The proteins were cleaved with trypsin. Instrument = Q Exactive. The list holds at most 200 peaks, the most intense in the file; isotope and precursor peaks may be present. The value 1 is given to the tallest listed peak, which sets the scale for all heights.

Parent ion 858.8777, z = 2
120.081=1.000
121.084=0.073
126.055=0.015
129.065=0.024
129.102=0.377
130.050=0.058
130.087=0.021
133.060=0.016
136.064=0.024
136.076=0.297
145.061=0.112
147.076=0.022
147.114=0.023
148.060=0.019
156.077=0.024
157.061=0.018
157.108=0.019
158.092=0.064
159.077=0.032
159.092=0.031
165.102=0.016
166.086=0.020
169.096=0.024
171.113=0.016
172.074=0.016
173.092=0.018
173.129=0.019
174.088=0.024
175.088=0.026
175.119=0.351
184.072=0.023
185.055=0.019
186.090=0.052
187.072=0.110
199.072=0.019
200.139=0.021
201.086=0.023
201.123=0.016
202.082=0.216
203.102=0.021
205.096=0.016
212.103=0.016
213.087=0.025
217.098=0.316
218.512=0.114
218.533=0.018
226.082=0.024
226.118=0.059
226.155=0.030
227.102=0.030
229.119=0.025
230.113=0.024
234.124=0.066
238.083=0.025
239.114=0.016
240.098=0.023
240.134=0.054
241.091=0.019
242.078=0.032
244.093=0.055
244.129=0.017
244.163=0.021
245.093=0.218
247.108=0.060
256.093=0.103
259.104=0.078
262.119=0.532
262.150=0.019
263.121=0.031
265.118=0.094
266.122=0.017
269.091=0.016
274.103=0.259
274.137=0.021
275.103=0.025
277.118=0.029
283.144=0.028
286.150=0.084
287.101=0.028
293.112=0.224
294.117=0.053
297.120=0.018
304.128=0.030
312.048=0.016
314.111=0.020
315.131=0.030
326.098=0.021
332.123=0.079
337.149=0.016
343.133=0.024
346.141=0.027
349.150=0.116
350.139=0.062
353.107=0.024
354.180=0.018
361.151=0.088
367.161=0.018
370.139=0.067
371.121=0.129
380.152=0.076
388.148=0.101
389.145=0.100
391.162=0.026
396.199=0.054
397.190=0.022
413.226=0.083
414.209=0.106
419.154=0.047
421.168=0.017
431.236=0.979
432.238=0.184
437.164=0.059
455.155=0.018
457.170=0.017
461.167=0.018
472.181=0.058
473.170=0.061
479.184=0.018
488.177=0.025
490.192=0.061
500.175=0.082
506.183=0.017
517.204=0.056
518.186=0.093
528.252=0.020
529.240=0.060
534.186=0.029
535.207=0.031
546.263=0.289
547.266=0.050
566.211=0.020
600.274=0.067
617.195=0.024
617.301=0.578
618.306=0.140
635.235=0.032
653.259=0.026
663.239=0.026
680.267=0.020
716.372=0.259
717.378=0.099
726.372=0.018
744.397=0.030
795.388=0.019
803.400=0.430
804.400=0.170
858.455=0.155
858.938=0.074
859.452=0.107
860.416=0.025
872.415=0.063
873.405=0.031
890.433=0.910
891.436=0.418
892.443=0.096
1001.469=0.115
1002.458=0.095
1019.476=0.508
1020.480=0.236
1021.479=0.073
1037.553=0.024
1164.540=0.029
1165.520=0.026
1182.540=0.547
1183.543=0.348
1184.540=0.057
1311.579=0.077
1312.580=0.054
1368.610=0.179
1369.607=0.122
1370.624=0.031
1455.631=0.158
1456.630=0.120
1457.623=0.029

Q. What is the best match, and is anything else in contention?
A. FNSGEYESSVADQQR (near certain)

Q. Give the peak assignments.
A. Imm-F at 120.081, y3 at 431.236, y8 at 890.433, y5 at 617.301, y10 at 1182.540, b2 at 262.119, y9 at 1019.476, y7 at 803.400, y8 isotope at 891.436, y1 at 175.119, y10 isotope at 1183.543, Imm-Y at 136.076, y4 at 546.263, SGE internal at 274.103, y6 at 716.372, y9 isotope at 1020.480, EY internal at 293.112, b2-NH3 at 245.093, NS internal at 202.082, y3 isotope at 432.238, y12 at 1368.610, y7 isotope at 804.400, y13 at 1455.631, y5 isotope at 618.306, y12 isotope at 1369.607, y13 isotope at 1456.630, b3 at 349.150, y9-H2O at 1001.469, SG internal at 145.061, GE internal at 187.072, y3-NH3 at 414.209, SGE-H2O internal at 256.093, NSGE internal at 388.148, b4-NH3 at 389.145, y6 isotope at 717.378, y8 2nd isotope at 892.443, y9-NH3 at 1002.458, EY-CO internal at 265.118, b5-NH3 at 518.186, y2-NH3 at 286.150, y3-H2O at 413.226, b3-NH3 at 332.123, NSG internal at 259.104, y11 at 1311.579, y9 2nd isotope at 1021.479, Imm-F isotope at 121.084, y5-NH3 at 600.274, a2 at 234.124, y1-NH3 at 158.092, y8-H2O at 872.415, y4-NH3 at 529.240, SGEY internal at 437.164, y10 2nd isotope at 1184.540, b5-H2O at 517.204, DQ internal at 244.093, y11 isotope at 1312.580, EY internal isotope at 294.117, y4 isotope at 547.266, GE-CO internal at 159.077, y8-NH3 at 873.405, b2 isotope at 263.121, ADQ internal at 315.131, y13 2nd isotope at 1457.623, y10-NH3 at 1165.520, EY-H2O internal at 275.103, NS-CO internal at 174.088, NS-H2O internal at 184.072, SSV internal at 274.137, y4-H2O at 528.252, b6-H2O at 680.267, NSG-H2O internal at 241.091, y1-H2O at 157.108, EY-CO internal isotope at 266.122, VA internal at 171.113

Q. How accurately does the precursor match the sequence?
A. Theoretical m/z 858.8766; mass error +1.2 ppm.

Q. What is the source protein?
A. Alpha-1,4 glucan phosphorylase (AA0117_g8473, A0A177DKS6, Alternaria alternata), residues 310 to 324.

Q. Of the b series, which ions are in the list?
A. b2 and b3.

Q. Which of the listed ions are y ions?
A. y1, y3, y4, y5, y6, y7, y8, y9, y10, y11, y12 and y13.